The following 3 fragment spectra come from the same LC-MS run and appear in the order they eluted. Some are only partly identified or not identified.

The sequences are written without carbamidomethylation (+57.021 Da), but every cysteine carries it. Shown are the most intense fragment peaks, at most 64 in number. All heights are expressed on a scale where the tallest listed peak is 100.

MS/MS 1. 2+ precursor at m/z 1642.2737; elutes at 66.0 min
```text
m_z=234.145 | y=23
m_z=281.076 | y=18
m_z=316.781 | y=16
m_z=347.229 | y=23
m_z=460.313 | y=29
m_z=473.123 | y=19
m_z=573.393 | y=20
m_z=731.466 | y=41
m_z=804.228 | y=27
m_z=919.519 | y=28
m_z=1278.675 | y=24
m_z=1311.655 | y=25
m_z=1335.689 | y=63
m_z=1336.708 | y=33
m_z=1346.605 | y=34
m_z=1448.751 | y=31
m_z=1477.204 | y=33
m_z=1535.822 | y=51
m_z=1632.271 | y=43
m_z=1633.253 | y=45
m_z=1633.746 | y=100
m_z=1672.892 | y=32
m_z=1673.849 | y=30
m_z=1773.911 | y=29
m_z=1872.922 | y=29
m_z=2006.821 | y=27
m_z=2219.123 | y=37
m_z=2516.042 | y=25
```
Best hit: EAEGCDCLQGFQLTHSLGGGTGSGMGTLLISK isolated at M+2 (very likely, 85%); alternatively other (long shot, 15%)
Bond coverage: 13 of 31 | Measured neutral mass: 3282.533 Da (M+2 peak) | Stretches of unproven order: E1-Q9, G10-L13, G19-S23, G24-M25, G26-T27, S31-K32
Fragment assignments: y15 at 1335.689 | y17 at 1535.822 | prec-H2O++ at 1632.271 | y7 at 731.466 | y23 at 2219.123 | y18 at 1672.892 | y16 at 1448.751 | y19 at 1773.911 | y4 at 460.313 | y9 at 919.519 | b7-H2O at 804.228 | y14 at 1278.675 | y2 at 234.145 | y3 at 347.229 | y5 at 573.393

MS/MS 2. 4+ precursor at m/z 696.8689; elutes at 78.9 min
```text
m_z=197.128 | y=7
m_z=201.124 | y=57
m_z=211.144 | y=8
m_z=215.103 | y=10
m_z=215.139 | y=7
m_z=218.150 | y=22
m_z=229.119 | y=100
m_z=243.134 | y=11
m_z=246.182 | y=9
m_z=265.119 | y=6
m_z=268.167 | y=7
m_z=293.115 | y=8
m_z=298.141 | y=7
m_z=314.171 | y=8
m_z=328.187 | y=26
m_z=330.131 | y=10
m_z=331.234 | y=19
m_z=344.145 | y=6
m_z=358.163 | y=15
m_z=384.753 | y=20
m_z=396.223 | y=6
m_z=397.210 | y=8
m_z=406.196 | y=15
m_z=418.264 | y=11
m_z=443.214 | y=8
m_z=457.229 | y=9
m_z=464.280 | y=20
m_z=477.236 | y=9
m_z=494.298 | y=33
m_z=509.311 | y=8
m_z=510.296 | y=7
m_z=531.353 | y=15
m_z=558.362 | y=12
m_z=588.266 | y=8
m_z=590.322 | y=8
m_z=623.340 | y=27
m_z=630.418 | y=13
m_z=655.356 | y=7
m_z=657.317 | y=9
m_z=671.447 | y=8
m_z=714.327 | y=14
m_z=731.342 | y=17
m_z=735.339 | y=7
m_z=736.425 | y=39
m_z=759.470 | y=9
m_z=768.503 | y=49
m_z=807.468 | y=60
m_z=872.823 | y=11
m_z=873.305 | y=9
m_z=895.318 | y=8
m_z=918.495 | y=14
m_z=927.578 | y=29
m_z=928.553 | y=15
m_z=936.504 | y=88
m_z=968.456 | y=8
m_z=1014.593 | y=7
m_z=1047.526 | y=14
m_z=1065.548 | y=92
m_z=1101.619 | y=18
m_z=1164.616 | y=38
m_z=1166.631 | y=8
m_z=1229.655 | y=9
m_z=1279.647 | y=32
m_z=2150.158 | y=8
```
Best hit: LSN(deam)GVEMPVIGLGTWQSSPAEVITAVK (toss-up, 50%); alternatively LSNGVEMPVIGLGTWQ(deam)SSPAEVITAVK (long shot, 30%); alternatively LSNGVEMPVIGLGTWQSSPAEVITAVK isolated at M+1 (long shot, 5%)
The 1 Da shift has two readings: isotope or deamidation.
Measured neutral mass: 2783.446 Da
Fragment assignments (best match): b2 at 201.124 | y9++ at 464.280 | y11 at 1101.619 | y5 at 531.353 | y6 at 630.418 | y4 at 418.264 | y7 at 759.470 | y12 at 1229.655 | y2 at 246.182 | b3-H2O at 298.141 | y10 at 1014.593

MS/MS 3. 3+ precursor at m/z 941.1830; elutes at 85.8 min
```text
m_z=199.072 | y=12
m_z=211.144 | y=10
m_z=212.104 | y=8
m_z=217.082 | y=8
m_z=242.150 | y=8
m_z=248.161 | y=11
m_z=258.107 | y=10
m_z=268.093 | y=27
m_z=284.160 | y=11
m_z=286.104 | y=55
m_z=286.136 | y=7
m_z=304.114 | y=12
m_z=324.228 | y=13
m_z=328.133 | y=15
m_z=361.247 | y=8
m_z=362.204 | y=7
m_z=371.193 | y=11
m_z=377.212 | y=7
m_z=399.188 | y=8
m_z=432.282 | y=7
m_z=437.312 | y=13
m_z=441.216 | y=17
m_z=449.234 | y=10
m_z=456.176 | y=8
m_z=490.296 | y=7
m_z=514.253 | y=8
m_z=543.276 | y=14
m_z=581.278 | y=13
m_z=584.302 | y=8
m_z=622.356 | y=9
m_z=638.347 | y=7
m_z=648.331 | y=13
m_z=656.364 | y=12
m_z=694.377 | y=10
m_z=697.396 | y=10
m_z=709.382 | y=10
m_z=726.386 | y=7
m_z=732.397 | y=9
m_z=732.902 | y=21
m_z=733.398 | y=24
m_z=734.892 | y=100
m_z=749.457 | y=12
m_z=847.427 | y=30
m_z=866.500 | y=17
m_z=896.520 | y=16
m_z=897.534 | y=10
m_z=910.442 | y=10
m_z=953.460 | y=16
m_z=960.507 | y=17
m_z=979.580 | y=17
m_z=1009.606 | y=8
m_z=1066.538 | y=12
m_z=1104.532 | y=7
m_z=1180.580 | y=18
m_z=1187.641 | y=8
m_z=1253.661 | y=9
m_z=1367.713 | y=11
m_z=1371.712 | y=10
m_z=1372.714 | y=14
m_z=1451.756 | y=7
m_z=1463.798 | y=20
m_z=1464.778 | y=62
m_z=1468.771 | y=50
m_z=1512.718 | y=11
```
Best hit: IQETALPLLLMEPPSNLIAQAQSGTGK isolated at M+1 (near certain, 99%)
Bond coverage: 14 of 26 | Measured neutral mass: 2820.527 Da (M+1 peak) | Stretches of unproven order: I1-Q2, T4-A5, P7-L8, L10-E12, P14-S15, N16-L17, A19-Q20, A21-Q22, G24-K27
Fragment assignments: y15++ at 734.892 | y15 at 1468.771 | y9 at 847.427 | b8 at 866.500 | b9 at 979.580 | y10 at 960.507 | b5 at 543.276 | y14 13C at 1372.714 | y7 at 648.331 | internal LPL at 324.228 | internal LPLL at 437.312 | b6 at 656.364 | b3 at 371.193 | y5 at 449.234 | y14 at 1371.712 | internal PLLLME at 697.396 | internal PPSNLI at 622.356 | b2 at 242.150 | y12 at 1187.641 | y15-NH3 at 1451.756 | b6-H2O at 638.347 | y15-NH3++ at 726.386 | y4 at 362.204

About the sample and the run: The runs appear to be proteomic (1 µg total) injections of what may be sand samples, possibly extracted with acetic acid. They fall into two groups (e1 and e2) with three runs each. Proteolytic enzyme: trypsin. How were the ions fragmented? By HCD.